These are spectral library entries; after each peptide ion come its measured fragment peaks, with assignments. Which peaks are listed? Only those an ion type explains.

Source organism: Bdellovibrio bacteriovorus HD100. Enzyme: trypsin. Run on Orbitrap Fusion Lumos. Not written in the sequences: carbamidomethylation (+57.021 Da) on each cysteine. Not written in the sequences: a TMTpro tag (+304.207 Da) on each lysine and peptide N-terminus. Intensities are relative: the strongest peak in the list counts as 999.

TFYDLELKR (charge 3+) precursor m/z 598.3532
305.215/208 (tag ion)
360.754/249 (y3^2)
406.262/189 (b1)
481.819/999 (y5^2)
553.327/266 (b2)
590.392/180 (y2-NH3)
716.395/162 (b3)
831.417/747 (b4)
944.504/86 (b5)
1073.552/154 (b6)
1077.659/84 (y6)
1240.713/112 (y7)
1387.796/99 (y8)
ID confidence: 99%

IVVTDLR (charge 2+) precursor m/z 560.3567
175.119/122 (y1)
270.192/11 (y2-H2O)
271.176/63 (y2-NH3)
288.202/999 (y2)
305.214/42 (tag ion)
386.203/13 (y3-NH3)
390.303/66 (a1)
403.230/10 (y3)
418.298/167 (b1)
487.251/11 (y4-NH3)
504.277/11 (y4)
517.366/156 (b2)
551.350/11 (prec-H2O^2)
588.439/11 (a3)
603.346/18 (y5)
616.434/88 (b3)
702.414/46 (y6)
717.483/33 (b4)
832.509/337 (b5)
ID confidence: 99%

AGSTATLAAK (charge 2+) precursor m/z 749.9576
305.214/272 (tag ion)
348.257/160 (a1)
376.252/680 (b1)
433.273/226 (b2)
451.319/999 (y1)
492.311/109 (a3)
520.304/359 (b3)
522.357/821 (y2)
593.395/951 (y3)
603.342/133 (b4-H2O)
621.353/502 (b4)
664.397/151 (a5)
674.378/114 (b5-H2O)
692.390/531 (b5)
706.478/591 (y4)
740.949/370 (prec-H2O^2)
775.427/184 (b6-H2O)
793.438/835 (b6)
807.523/408 (y5)
878.561/347 (y6)
888.513/342 (b7-H2O)
906.520/647 (b7)
977.559/940 (b8)
979.611/174 (y7)
1030.582/63 (b9-H2O)
1048.594/577 (b9)
1123.663/426 (y9)
ID confidence: 99%

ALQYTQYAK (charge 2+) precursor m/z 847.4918
305.214/441 (tag ion)
348.258/250 (a1)
376.252/894 (b1)
451.320/999 (y1)
461.341/94 (a2)
489.335/705 (b2)
522.356/573 (y2)
589.402/121 (a3)
617.394/896 (b3)
685.420/541 (y3)
752.459/163 (a4)
780.458/631 (b4)
796.454/113 (y4-NH3)
813.478/328 (y4)
881.506/324 (b5)
914.524/551 (y5)
981.574/87 (a6)
991.554/167 (b6-H2O)
1009.565/444 (b6)
1077.589/418 (y6)
1144.630/107 (a7)
1172.629/415 (b7)
1188.631/99 (y7-NH3)
1205.644/252 (y7)
1243.668/452 (b8)
1318.731/256 (y8)
ID confidence: 99%

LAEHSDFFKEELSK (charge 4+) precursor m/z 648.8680
110.071/509 (imm. H)
305.214/238 (tag ion)
378.223/249 (b4^2)
390.299/156 (a1)
418.299/332 (b1)
421.737/227 (b5^2)
451.320/860 (y1)
470.243/170 (b6-H2O^2)
479.249/999 (b6^2)
489.336/252 (b2)
538.352/495 (y2)
552.784/316 (b7^2)
561.981/245 (b9^3)
618.378/907 (b3)
651.436/297 (y3)
671.412/290 (y6^2)
818.484/150 (y8^2)
ID confidence: 99%